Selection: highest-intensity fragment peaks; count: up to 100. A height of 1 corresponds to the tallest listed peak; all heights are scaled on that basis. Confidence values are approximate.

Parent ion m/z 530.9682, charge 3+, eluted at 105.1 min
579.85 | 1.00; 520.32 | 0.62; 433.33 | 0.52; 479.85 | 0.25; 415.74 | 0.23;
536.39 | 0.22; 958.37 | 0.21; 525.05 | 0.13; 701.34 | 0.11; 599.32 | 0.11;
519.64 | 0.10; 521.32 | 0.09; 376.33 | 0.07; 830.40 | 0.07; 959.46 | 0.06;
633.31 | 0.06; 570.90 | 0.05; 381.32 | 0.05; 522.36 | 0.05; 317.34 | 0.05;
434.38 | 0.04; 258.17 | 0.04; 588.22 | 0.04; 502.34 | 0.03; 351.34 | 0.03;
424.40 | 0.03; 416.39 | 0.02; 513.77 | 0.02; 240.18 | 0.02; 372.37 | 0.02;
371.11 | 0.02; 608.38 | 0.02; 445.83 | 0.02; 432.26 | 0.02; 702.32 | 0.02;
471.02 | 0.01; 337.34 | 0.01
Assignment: [TMT6plex]-N[Deamidated]GWLEQISGK[TMT6plex]
Est. probability: 0.95
Lower-ranked matches: none close
PTMs: a TMT 6/10/11-plex tag on the N-terminus, deamidation on N1 and a TMT 6/10/11-plex tag on K10
Protein: Heterochromatin protein 1-binding protein 3 (Hp1bp3, Q3TEA8)
Location: 394-403
Precursor neutral mass: 1589.883 Da
Order taken from the database: N1-W3
Identified fragments: 376.33 [y1]; 381.32 [y5²⁺]; 415.74 [b5²⁺]; 433.33 [y2]; 434.38 [y2 13C]; 479.85 [b6²⁺]; 520.32 [y3]; 521.32 [y3 13C]; 525.05 [precursor-H2O³⁺]; 536.39 [b7²⁺]; 570.90 [b8-H2O²⁺]; 579.85 [b8²⁺]; 588.22 [b3]; 599.32 [b9-H2O²⁺]; 633.31 [y4]; 701.34 [b4]; 702.32 [b4 13C]; 830.40 [b5]; 958.37 [b6]; 959.46 [b6 13C]

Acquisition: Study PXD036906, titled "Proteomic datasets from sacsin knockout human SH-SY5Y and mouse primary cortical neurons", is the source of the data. Sample organism: Mus musculus. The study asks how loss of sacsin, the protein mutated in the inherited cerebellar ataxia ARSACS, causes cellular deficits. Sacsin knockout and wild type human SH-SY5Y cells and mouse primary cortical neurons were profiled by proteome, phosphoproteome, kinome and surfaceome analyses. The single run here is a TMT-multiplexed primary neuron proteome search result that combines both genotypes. Protease for the digest: trypsin. Note that fragmentation was by CID. Fragment tolerance: 0.5 m/z.